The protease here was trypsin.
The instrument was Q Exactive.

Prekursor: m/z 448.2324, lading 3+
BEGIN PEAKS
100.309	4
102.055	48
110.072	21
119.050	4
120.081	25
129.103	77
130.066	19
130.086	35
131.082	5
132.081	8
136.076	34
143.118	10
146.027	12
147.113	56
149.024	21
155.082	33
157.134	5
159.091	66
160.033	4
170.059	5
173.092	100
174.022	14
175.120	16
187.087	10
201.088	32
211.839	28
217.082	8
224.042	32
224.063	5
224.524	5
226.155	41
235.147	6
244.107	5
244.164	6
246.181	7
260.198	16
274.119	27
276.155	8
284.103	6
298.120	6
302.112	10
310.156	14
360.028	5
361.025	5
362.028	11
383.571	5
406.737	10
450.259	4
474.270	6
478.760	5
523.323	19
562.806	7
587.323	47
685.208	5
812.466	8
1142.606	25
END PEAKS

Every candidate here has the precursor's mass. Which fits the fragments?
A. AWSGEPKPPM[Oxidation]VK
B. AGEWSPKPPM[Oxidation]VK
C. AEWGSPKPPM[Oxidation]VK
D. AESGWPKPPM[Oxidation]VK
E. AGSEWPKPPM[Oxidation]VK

Pick C, AEWGSPKPPM[Oxidation]VK. b and y ions matched to peaks: 5 for A, 6 for B, 9 for C, 7 for D and 5 for E.

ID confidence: 98%
Explained peaks:
147.113: y1 +K
246.181: y2 +V
587.323: y5 +PPM[Oxidation]
812.466: y7 +PK
406.737: y7++
450.259: y8++ +S
478.760: y9++ +G
1142.606: y10 +W
201.088: b2 +AE
129.103: y1-H2O
130.086: y1-NH3
523.323: y5-CH4SO
562.806: y10-H2O++
173.092: a2
102.055: immonium E
159.091: immonium W